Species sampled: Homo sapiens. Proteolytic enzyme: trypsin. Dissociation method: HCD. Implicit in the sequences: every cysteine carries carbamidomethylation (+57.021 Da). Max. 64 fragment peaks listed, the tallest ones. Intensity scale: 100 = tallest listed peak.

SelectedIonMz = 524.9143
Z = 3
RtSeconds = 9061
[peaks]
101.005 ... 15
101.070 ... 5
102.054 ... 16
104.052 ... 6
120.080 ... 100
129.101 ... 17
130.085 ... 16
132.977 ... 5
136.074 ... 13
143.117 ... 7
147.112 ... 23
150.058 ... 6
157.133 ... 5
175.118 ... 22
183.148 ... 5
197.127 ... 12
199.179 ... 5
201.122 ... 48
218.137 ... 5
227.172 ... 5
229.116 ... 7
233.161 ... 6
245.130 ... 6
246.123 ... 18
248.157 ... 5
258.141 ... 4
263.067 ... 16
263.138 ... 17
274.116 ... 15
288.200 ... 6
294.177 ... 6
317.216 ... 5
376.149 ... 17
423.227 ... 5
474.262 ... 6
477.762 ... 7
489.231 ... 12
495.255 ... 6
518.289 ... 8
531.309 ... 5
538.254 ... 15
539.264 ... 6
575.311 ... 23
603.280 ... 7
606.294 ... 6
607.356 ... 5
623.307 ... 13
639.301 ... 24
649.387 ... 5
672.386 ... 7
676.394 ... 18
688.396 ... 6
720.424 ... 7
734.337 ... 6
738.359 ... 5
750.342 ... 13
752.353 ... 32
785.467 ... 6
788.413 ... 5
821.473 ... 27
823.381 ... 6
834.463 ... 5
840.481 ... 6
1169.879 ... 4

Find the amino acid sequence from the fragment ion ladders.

With m/z 524.9143 and charge 3+, the precursor has a neutral mass of 1571.721 Da.

For the y series, read from the C-terminus and start from water plus a proton (19.018):
y1 147.112: +128.094 = K
y2 294.177: +147.065 = F
y4 495.255: +201.078 = a gap, perhaps N + S
y5 623.307: +128.052 = Q
y6 752.353: +129.046 = E
y7 823.381: +71.028 = A
The gap from the last y ion to the whole peptide (MH+) is 749.35, which corresponds to a stretch that the mass alone does not identify

b-ion series, N-terminus onward, starting at 1.007 (a proton):
b2 263.067: +262.060 = a gap, perhaps D + M(+15.99)
b3 376.149: +113.082 = L/I
b4 489.231: +113.082 = L/I
b5 603.280: +114.049 = N
b6 750.342: +147.062 = F

From these steps alone: [gap 262.060]LLNFAEQ[gap 201.078]FK. L is written for L/I.

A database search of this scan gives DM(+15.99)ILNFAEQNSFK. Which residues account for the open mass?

DM(+15.99) weighs 262.062, for the gap of 262.060.
NS weighs 201.075, for the gap of 201.078.
Peptide mass: 1571.729 Da (calculated).

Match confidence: confident, 99%
Assignments: 120.08 F immonium | 752.35 y6 | 147.11 y1 | 129.10 y1-H2O | 376.15 b3 | 263.07 b2 | 130.09 y1-NH3 | 102.05 E immonium | 750.34 b6 | 623.31 y5 | 489.23 b4 | 603.28 b5 | 606.29 y5-NH3 | 495.26 y4 | 823.38 y7 | 104.05 M immonium | 294.18 y2 | 734.34 y6-H2O | 101.07 Q immonium